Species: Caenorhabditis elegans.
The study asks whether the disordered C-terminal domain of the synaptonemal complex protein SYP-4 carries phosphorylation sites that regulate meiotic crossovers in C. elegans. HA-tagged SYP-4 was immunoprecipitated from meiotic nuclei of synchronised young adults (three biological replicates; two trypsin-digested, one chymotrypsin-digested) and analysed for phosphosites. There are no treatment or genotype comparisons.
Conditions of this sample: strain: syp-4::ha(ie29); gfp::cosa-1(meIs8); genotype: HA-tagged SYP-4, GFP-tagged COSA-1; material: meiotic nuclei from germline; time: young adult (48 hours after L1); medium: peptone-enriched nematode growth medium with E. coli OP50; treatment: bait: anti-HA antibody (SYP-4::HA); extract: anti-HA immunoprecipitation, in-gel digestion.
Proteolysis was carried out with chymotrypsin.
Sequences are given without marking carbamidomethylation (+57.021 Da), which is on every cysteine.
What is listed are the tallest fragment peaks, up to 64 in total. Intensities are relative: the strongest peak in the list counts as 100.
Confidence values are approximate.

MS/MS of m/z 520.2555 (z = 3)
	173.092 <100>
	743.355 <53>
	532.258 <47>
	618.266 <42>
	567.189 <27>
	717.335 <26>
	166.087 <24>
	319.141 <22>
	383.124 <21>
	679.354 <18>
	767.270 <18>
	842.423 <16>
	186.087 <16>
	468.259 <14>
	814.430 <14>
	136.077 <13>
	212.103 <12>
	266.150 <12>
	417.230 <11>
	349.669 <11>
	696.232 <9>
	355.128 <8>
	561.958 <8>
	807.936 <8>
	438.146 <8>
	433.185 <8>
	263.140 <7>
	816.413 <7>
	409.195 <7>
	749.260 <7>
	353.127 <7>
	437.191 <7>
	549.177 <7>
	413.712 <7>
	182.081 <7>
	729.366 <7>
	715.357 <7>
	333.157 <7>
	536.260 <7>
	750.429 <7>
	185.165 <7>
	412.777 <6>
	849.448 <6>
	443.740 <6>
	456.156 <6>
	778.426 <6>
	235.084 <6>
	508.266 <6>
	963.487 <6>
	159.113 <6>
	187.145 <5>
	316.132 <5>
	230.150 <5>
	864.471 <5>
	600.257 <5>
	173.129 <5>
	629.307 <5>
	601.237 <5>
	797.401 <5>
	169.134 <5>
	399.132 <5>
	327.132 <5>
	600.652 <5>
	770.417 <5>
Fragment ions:
  136.077 imm Y
  182.081 y1
  319.141 y2
  327.132 int DPN
  417.230 b3
  433.185 y3
  437.191 int GQNH
  468.259 b4-CH4SO
  532.258 b4
  601.237 y5-NH3
  618.266 y5
  629.307 b5
  679.354 b6-CH4SO
  715.357 a6
  717.335 y6
  743.355 b6
  778.426 b7-CH4SO
  814.430 a7
  842.423 b7
Likeliest peptide: RIM(+15.99)DPNVVGQNHY - fairly confident
Modifications: oxidation on M3
Monoisotopic mass: 1557.7358 Da
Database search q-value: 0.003
Protein: ATP synthase subunit beta, mitochondrial (atp-2, P46561)
Location: 415-427
Precursor neutral mass: 1557.745 Da
Residues whose order the peaks leave open: R1-M3, G9-Q10